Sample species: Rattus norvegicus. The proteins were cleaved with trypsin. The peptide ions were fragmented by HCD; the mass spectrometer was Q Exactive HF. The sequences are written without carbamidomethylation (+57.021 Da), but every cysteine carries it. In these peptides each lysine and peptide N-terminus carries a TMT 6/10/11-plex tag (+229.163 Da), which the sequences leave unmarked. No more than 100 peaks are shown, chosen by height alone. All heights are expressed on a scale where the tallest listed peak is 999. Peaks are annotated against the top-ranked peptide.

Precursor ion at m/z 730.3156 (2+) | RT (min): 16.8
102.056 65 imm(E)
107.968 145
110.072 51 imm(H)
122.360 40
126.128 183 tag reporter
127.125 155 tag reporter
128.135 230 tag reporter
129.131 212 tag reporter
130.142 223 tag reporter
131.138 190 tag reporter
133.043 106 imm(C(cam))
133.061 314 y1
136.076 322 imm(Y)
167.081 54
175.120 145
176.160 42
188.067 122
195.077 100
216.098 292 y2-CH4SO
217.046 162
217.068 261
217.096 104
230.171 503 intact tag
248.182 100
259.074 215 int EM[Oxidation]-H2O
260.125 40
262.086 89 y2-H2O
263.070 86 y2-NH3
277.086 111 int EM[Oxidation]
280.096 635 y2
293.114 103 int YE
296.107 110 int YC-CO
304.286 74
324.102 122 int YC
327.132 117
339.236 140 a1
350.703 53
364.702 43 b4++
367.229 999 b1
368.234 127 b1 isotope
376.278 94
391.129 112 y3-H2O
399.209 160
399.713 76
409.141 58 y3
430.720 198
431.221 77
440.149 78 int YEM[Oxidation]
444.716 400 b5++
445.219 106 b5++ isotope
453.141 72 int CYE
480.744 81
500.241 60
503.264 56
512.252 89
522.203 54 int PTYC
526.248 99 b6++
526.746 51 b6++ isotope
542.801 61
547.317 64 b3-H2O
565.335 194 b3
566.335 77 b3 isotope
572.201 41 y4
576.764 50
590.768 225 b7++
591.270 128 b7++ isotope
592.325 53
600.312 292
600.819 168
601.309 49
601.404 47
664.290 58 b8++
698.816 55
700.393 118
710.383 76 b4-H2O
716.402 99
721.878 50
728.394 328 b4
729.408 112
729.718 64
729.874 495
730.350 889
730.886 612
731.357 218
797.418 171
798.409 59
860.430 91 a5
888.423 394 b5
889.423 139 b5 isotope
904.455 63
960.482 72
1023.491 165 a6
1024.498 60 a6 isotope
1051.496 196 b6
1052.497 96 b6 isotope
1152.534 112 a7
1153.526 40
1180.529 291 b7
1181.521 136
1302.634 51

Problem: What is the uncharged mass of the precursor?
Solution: Taking the proton mass 1.00728 off the m/z and then multiplying by 2 gives 1458.617 Da.

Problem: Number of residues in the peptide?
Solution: Peptide length = 9 residues.

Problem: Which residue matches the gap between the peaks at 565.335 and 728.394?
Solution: Delta = 163.059; match: tyrosine (Y) (residue mass 163.063).

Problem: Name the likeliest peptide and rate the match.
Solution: HPTYCYEM[Oxidation]N
Posterior probability: 0.99

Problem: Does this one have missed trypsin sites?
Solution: Missed cleavages: none.

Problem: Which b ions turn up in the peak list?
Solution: b1, b3, b4, b5, b6, b7 and b8.

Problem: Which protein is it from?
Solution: Murinoglobulin-1 (Mug1, Q03626), residues 685 to 693.

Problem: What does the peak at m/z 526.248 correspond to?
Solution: That peak, m/z 526.248, is b6++: the first 6 residues (HPTYCY), charge 2+.